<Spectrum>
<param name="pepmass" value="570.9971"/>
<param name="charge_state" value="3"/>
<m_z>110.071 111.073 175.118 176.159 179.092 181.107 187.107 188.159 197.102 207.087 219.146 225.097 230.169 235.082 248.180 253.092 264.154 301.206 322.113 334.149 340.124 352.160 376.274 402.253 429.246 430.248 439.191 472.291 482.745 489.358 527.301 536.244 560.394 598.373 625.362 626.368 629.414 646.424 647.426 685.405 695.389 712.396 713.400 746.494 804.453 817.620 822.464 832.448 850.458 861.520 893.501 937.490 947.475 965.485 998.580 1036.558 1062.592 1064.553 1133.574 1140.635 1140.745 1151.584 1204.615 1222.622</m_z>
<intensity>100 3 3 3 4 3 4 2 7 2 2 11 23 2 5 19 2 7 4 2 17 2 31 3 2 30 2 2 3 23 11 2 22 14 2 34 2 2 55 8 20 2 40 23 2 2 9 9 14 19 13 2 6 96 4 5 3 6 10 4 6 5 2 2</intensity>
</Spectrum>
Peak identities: 110.071: imm H, 111.073: imm H 13C, 187.107: internal VS, 197.102: internal SH-CO, 207.087: internal SH-H2O, 225.097: internal SH, 230.169: intact tag, 253.092: internal HD, 301.206: b1, 322.113: internal SHD-H2O, 340.124: internal SHD, 352.160: internal HDV, 376.274: y1, 402.253: a2, 430.248: b2, 439.191: internal VSHD, 489.358: y2, 527.301: b3, 536.244: internal PVSHD, 560.394: y3, 598.373: a4, 626.368: b4, 629.414: y4-H2O, 647.426: y4, 685.405: a5, 695.389: b5-H2O, 713.400: b5, 746.494: y5, 822.464: a6, 832.448: b6-H2O, 850.458: b6, 861.520: y6, 937.490: a7, 947.475: b7-H2O, 965.485: b7, 998.580: y7, 1036.558: a8, 1064.553: b8, 1133.574: b9-H2O, 1151.584: b9, 1204.615: b10-H2O, 1222.622: b10
Plausible peptides:
#1 [TMT6plex]-AEPVSHDVSALK[TMT6plex], 0.99
PTMs: a TMT 6/10/11-plex tag on the N-terminus and a TMT 6/10/11-plex tag on K12 | Mass error: -1.3 ppm | Matched intensity: 91% | Cleavages seen: 11 of 11 | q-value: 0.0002 | Source protein: Uncharacterized protein (NEMVEDRAFT_v1g221287, A7T2A4) | Protein positions: 103-114 | Measured neutral mass: 1709.969 Da | Order taken from the database: none

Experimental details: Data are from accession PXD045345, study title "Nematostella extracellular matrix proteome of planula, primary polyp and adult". Material from Nematostella vectensis was analysed. The sample: material: decellularized mesoglea (extracellular matrix). Peptides were generated by digestion with trypsin. Tandem mass spectra were obtained on Q Exactive.